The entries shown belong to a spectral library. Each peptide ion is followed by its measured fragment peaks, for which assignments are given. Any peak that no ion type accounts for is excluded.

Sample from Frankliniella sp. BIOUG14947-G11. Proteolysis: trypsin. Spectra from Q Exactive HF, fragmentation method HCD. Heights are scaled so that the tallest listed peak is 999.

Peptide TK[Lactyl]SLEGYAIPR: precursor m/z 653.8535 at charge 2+
136.076 : 307 (imm(Y))
175.119 : 87 (y1)
235.107 : 63 (YA internal)
272.171 : 270 (y2)
302.170 : 314 (b2)
371.192 : 74 (b3-18)
389.202 : 161 (b3)
401.239 : 60 (K[Lactyl]SL internal)
456.290 : 68 (y4)
619.354 : 62 (y5)
644.843 : 61 (prec-18(2+))
676.377 : 272 (y6)
805.419 : 263 (y7)
918.501 : 198 (y8)
1005.534 : 999 (y9)
Conf.: 0.90

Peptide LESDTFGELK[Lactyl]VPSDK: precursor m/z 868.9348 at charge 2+
129.102 : 75 (y1-18)
147.113 : 41 (y1)
215.139 : 234 (a2)
243.133 : 235 (b2)
262.138 : 53 (y2)
300.120 : 45 (PSD internal)
304.114 : 44 (SDT internal)
349.171 : 49 (y3)
428.212 : 78 (y4-18)
446.224 : 999 (y4)
545.292 : 181 (y5)
745.404 : 69 (y6)
858.493 : 132 (y7)
1044.549 : 274 (y9)
1191.616 : 177 (y10)
1192.586 : 62 (b10)
1292.674 : 78 (y11)
1494.724 : 124 (y13)
Conf.: 0.90